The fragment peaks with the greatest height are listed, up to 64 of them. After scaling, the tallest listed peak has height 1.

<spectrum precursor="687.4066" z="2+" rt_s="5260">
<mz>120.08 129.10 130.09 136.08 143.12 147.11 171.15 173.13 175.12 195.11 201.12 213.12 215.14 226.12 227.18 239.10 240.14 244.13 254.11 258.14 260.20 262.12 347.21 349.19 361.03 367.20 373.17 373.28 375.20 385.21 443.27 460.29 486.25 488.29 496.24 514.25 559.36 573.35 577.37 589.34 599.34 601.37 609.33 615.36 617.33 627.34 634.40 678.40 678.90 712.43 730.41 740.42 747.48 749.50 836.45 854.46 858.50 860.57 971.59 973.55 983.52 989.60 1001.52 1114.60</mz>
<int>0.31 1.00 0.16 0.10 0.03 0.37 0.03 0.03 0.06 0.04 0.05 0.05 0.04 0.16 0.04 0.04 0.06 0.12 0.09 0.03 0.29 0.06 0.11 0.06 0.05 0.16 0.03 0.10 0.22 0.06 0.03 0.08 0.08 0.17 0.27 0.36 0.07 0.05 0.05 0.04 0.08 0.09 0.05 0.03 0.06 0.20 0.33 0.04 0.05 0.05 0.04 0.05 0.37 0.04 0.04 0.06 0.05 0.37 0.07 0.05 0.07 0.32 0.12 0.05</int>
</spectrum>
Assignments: 147.11: y(1); 260.20: y(2); 373.28: y(3); 577.37: y(5); 634.40: y(6); 747.48: y(7); 860.57: y(8); 989.60: y(9); 559.36: y(10)²⁺; 385.21: b(3); 514.25: b(4); 627.34: b(5); 740.42: b(6); 854.46: b(8); 1001.52: b(9); 1114.60: b(10); 129.10: y(1)-H2O; 130.09: y(1)-NH3; 971.59: y(9)-H2O; 239.10: b(2)-H2O; 367.20: b(3)-H2O; 496.24: b(4)-H2O; 609.33: b(5)-H2O; 836.45: b(8)-H2O; 983.52: b(9)-H2O; 486.25: a(4); 599.34: a(5); 712.43: a(6); 678.40: p-H2O²⁺; 678.90: p-NH3²⁺; 227.18: internal IL; 240.14: internal KE-H2O; 244.13: internal DK; 258.14: internal KE; 262.12: internal GGF; 373.17: internal DKE; 375.20: internal LGGF; 120.08: imm(F)
Peptide call: [Formyl]-IDKEILGGFIIK (good)
Modifications: formylation on the N-terminus
Chemical formula: C65H108N14O18
Calculated mass: 1372.7966 Da
Precursor mass error: +1.5 ppm
Intensity explained: 79%
Cleavages seen: 10 of 11
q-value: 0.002
Observed mass: 1372.799 Da

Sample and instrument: Sample details: organism: Undaria pinnatifida; medium: Provasoli enriched seawater; extract: acid-extracted histones, in-gel trypsin digest; method: Orbitrap Astral, data-dependent acquisition. Proteolysis: trypsin. Note that fragmentation was by HCD.